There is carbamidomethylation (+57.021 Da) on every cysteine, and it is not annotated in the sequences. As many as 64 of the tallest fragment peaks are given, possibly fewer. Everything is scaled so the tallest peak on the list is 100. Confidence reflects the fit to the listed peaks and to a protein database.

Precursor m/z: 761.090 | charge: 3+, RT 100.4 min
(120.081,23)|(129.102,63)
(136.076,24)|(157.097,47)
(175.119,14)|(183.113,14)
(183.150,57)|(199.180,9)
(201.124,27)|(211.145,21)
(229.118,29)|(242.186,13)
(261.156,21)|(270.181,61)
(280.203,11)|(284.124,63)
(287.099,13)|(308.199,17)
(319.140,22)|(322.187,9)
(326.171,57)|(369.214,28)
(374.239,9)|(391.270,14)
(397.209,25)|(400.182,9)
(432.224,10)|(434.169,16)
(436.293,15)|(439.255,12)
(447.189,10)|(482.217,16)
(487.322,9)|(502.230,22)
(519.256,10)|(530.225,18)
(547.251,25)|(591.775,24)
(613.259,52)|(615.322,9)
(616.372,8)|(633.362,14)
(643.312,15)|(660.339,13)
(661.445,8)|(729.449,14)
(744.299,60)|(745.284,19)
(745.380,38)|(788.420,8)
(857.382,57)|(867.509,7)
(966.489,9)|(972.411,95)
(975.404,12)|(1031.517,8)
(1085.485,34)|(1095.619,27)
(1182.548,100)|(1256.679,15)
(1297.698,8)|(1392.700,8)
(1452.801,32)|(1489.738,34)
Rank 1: [Carbamyl]-LLYPADIPVGNDQLLELLNK 0.40
Observed mass: 2280.248 Da
What each peak is: 261.16: y2 | 374.24: y3 | 487.32: y4 | 616.37: y5 | 729.45: y6 | 1256.68: y11 | 1452.80: y13 | 157.10: b1 | 270.18: b2 | 129.10: a1 | 242.19: a2 | 136.08: imm(Y)

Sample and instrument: Organism of origin: Mus musculus. Recorded for this sample: material: extracellular matrix deposited by neonatal dermal fibroblasts; genotype: wild type; extract: decellularized matrix, urea solubilized, deglycosylated, Lys-C/trypsin digest. Proteins were subjected to digestion with trypsin. MS instrument: LTQ Orbitrap Velos.